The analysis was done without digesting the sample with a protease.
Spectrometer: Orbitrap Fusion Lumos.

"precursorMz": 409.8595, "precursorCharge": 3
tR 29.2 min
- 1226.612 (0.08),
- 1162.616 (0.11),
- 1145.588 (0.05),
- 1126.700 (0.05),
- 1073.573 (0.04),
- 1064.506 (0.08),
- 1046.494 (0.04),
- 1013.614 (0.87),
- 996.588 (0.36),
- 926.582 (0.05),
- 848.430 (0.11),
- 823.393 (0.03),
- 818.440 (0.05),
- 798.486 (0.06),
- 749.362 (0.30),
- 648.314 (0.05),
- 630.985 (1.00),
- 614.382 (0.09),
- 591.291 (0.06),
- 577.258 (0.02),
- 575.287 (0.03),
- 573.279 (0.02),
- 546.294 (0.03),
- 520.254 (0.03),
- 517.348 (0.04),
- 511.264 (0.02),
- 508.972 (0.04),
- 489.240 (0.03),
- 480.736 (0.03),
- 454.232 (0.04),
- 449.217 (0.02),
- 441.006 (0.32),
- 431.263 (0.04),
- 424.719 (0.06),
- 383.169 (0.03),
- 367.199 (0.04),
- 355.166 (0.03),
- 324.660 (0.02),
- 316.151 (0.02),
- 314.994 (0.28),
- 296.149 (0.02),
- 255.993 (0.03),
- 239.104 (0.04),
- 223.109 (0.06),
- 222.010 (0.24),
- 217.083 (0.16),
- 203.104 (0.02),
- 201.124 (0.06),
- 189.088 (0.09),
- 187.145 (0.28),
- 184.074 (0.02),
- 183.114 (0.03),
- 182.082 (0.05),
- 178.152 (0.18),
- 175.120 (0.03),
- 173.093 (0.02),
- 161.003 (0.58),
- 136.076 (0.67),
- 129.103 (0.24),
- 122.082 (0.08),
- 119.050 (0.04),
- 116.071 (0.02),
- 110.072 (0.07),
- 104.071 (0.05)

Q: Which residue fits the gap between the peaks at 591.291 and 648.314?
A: The distance between the peaks is 57.023, which fits the residue mass of glycine (G), 57.021.

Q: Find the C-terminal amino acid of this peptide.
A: Y, tyrosine.

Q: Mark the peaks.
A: 182.082 = y1 +Y, 239.104 = y2 +G, 367.199 = y3 +K, 454.232 = y4 +S, 591.291 = y5 +H, 296.149 = y5++, 648.314 = y6 +G, 324.660 = y6++, 749.362 = y7 +T, 848.430 = y8 +V, 424.719 = y8++, 489.240 = y9++ +E, 1064.506 = y10 +S, 1046.494 = b10, 573.279 = y5-H2O, 223.109 = a2, 316.151 = int. SEV, 383.169 = int. TGHS, 110.072 = Imm-H, 136.076 = Imm-Y

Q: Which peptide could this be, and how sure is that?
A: YSEVTGHSKGY
Conf.: 0.99
Not ruled out: n/a

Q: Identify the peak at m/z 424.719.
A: What appears at m/z 424.719 is y8++, namely the last 8 residues (VTGHSKGY), charge 2+.